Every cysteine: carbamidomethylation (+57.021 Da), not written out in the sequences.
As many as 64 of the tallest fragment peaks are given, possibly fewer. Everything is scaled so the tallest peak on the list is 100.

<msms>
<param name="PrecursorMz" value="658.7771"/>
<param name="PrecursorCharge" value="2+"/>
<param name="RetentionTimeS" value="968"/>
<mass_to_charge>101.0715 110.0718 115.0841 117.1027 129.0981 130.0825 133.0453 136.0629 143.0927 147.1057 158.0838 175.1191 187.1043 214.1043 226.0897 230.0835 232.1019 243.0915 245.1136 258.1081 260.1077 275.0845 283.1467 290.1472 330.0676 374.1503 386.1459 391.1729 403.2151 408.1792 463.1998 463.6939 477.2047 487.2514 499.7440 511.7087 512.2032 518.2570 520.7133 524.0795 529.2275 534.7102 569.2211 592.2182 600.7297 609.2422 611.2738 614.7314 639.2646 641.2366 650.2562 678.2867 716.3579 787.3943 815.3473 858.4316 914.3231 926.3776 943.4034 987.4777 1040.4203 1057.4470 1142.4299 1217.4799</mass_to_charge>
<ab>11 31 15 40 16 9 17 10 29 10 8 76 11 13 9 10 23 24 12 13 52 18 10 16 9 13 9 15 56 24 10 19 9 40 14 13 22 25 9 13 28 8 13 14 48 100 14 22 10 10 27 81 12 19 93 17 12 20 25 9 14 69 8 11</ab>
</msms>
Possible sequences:
1. VCNQHCDIDR (prob. 0.99)
Modified residues: only the fixed ones | Molecular formula: C50H81N19O19S2 | Precursor error: -0.1 ppm | Bond coverage: 9 of 9 | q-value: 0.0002 | Source protein: Mucin-5B (MUC5B, Q9HC84) | Protein's organism: Homo sapiens | Neutral mass: 1315.540 Da | Cleavage: one end was not made by the enzyme | Residues the ladder does not order: none
Assigned peaks: 101.07 [imm Q], 110.07 [imm H], 175.12 [y1], 260.11 [b2], 290.15 [y2], 374.15 [b3], 408.18 [y6(2+)], 463.20 [y7-H2O(2+)], 463.69 [y7-NH3(2+)], 518.26 [y4], 520.71 [y8-NH3(2+)], 529.23 [y8(2+)], 600.73 [y9-NH3(2+)], 609.24 [y9(2+)], 611.27 [a5], 639.26 [b5], 678.29 [y5], 815.35 [y6], 914.32 [b7], 926.38 [y7-NH3], 943.40 [y7], 1040.42 [y8-NH3], 1057.45 [y8], 1142.43 [b9], 1217.48 [y9]

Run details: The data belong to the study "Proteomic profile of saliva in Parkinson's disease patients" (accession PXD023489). Sample: Homo sapiens. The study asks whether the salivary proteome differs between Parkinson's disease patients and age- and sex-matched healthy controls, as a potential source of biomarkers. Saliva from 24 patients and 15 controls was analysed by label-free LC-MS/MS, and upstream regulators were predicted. Digest: trypsin. Acquisition was done on Q Exactive.